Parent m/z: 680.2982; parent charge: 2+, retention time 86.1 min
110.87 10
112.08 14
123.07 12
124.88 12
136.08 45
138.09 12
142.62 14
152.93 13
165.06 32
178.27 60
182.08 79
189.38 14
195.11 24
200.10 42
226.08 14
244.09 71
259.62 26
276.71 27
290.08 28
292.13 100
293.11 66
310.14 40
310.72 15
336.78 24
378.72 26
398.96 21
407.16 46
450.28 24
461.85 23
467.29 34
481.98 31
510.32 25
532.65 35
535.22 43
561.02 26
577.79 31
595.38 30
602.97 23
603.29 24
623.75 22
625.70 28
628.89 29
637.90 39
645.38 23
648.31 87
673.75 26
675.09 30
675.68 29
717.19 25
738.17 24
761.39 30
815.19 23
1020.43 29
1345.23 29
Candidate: NEYQLIDCAQY (confident, 99%)
Modified residues: none; Calculated mass: 1358.5813 Da; Mass error: +0.4 ppm; Share of listed intensity explained: 38%; Backbone bonds with an ion: 7 of 10; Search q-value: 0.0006; Observed mass: 1358.582 Da; Order not fixed by the main ion series: N1-E2, D7-A9
Peak annotations:
292.13 y2-H2O
648.31 b5
182.08 y1
244.09 b2
293.11 y2-NH3
407.16 b3
136.08 immonium Y
535.22 b4
310.14 y2
761.39 b6
290.08 internal DCA
226.08 b2-H2O

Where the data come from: Species: Homo sapiens. The study profiles HLA class I and class II (HLA-DR) ligandomes of primary acute myeloid leukemia tumor samples and two AML cell lines to look for endogenous neoantigens from recurrent shared mutations such as NPM1. Thirteen patient PBMC samples were each measured three times with complementary acquisition methods on an Orbitrap Elite, and the cell lines were measured on a Fusion Lumos. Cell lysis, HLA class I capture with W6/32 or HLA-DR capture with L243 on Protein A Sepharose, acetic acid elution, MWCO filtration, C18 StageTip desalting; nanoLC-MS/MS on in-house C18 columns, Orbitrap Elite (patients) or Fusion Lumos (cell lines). Conditions of this sample: clinical group: acute myeloid leukemia; extract: HLA-bound peptides (immunoprecipitation). These peptides were analyzed without prior protease digestion. The spectra were recorded with HCD fragmentation.